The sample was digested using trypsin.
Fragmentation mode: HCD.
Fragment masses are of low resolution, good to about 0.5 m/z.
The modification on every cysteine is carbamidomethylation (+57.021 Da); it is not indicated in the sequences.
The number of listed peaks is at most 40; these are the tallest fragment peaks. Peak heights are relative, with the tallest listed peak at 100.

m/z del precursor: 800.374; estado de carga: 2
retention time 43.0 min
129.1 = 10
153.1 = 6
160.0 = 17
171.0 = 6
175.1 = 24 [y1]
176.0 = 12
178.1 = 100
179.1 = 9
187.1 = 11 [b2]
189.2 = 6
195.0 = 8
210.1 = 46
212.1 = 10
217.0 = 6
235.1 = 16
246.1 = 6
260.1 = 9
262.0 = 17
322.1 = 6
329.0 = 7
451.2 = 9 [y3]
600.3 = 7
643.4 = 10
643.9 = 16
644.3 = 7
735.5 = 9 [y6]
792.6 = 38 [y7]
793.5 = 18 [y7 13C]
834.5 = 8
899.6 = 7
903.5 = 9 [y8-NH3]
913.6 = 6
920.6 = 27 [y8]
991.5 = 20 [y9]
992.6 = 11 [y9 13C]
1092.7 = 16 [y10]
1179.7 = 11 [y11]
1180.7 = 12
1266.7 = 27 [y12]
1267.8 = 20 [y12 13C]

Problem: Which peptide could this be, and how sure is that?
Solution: VSM[+15.9949]SSTAQGGNIFER
Match probability: 0.99
Also possible: -

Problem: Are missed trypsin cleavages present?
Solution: None were missed.